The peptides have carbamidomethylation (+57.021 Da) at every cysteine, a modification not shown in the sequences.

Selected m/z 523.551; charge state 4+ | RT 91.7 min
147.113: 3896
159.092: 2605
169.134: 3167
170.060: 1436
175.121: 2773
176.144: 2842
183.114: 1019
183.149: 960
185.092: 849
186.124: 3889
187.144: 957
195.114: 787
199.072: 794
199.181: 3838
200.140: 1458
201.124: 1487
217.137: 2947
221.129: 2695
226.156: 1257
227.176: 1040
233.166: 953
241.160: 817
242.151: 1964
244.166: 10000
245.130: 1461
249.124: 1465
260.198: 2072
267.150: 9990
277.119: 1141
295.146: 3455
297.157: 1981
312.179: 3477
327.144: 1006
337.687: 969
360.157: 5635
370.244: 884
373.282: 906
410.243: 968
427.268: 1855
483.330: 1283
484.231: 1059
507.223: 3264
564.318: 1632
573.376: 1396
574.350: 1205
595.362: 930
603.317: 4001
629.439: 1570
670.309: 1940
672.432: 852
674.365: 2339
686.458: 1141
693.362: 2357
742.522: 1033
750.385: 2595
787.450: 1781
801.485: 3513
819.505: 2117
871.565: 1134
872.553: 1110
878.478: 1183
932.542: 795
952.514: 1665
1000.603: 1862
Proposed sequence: GKIQVDTTTFEEIKQLLK
Estimated confidence: 99%
Other contenders: none
Mods: none
Molecular formula: C94H159N23O30
Theoretical neutral mass: 2090.1623 Da
Intensity explained: 19%
Cleavages seen: 10 of 17
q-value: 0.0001
From protein: SPFH domain / Band 7 family protein (KsCSTR_06140, Q1PZW5)
Position in protein: 361-378
Taxon: Kuenenia stuttgartiensis
Observed mass: 2090.175 Da
Peak labels: 147.113 is y_1; 260.198 is y_2; 373.282 is y_3; 187.144 is y_3^2+; 629.439 is y_5; 742.522 is y_6; 871.565 is y_7; 1000.603 is y_8; 574.350 is y_9^2+; 186.124 is b_2; 427.268 is b_4; 483.330 is y_4-H2O; 410.243 is b_4-NH3; 312.179 is b_6-H2O^2+

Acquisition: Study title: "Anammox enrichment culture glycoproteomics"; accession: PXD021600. Species listed for the study: Candidatus Kuenenia stuttgartensis and Candidatus Brocadia sapporoensis. Sample conditions: material: enrichment culture biomass. Proteins were proteolysed with trypsin. Measured on Q Exactive (HCD).